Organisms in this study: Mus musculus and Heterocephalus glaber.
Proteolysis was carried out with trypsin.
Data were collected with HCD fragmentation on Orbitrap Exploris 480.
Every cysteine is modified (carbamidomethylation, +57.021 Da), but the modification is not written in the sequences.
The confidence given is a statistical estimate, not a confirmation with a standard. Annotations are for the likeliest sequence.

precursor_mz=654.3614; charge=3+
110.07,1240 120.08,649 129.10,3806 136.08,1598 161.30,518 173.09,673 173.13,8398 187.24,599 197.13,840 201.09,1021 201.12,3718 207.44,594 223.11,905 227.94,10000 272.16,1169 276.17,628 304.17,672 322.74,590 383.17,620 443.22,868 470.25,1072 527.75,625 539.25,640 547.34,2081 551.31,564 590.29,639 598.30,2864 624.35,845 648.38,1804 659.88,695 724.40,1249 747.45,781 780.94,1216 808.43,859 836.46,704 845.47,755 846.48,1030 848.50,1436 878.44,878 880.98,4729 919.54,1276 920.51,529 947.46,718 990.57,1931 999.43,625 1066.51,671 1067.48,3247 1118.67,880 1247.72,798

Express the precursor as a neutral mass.
1960.062 Da; that is (m/z − 1.00728) times 3.

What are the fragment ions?
120.08 = imm F, 129.10 = y1-H2O, 173.09 = AT internal, 173.13 = a2, 201.09 = AE internal, 201.12 = b2, 272.16 = b3, 443.22 = AELE internal, 547.34 = y4, 624.35 = y11++, 648.38 = y5, 659.88 = y12++, 724.40 = y13++, 747.45 = y6, 780.94 = y14++, 836.46 = y15-H2O++, 845.47 = y15++, 848.50 = y7, 880.98 = y16++, 919.54 = y8, 990.57 = y9, 1118.67 = y10, 1247.72 = y11

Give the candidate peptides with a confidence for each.
TVAELEAEKAATVTPFRK (confidence 99%)

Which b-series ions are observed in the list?
b2 and b3.

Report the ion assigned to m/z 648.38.
Peak m/z 648.38 -> y5: the last 5 residues (TPFRK), charge 1+.

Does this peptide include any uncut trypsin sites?
The missed-cleavage count is 2, with no cut after K9 and R17.

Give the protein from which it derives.
NAD(P) transhydrogenase, mitochondrial (Nnt, A0AAX6PCT0, Heterocephalus glaber), residues 454 to 471 (shared; other genes: 1).